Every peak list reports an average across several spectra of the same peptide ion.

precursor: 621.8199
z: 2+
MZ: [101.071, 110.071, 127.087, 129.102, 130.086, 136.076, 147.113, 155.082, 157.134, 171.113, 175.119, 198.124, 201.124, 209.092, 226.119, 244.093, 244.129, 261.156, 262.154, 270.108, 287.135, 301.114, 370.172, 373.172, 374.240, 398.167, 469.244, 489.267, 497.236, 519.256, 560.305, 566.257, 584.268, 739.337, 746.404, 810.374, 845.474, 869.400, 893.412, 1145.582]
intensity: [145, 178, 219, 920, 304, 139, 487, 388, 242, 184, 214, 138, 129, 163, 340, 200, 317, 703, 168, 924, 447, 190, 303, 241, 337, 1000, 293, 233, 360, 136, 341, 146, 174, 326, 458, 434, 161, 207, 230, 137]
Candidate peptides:
1) PGDQVSVADLNK (confidence 99%)
Mods: none | Formula: C52H87N15O20 | Monoisotopic mass: 1241.6252 Da | Backbone bonds with an ion: 11 of 11
Peaks accounted for: 101.071: Imm-Q; 127.087: a2; 129.102: y1-H2O; 130.086: y1-NH3; 147.113: y1; 155.082: b2; 171.113: internal-VA; 244.093: internal-DQ; 244.129: y2-NH3; 261.156: y2; 262.154: y2 M+1; 270.108: b3; 301.114: internal-GDQ; 370.172: a4; 373.172: internal-SVAD; 374.240: y3; 398.167: b4; 469.244: a5; 489.267: y4; 497.236: b5; 560.305: y5; 566.257: b6-H2O; 584.268: b6; 746.404: y7; 845.474: y8; 869.400: b9; 1145.582: y11

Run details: The sample is from Escherichia coli. Peptide fragmentation: HCD.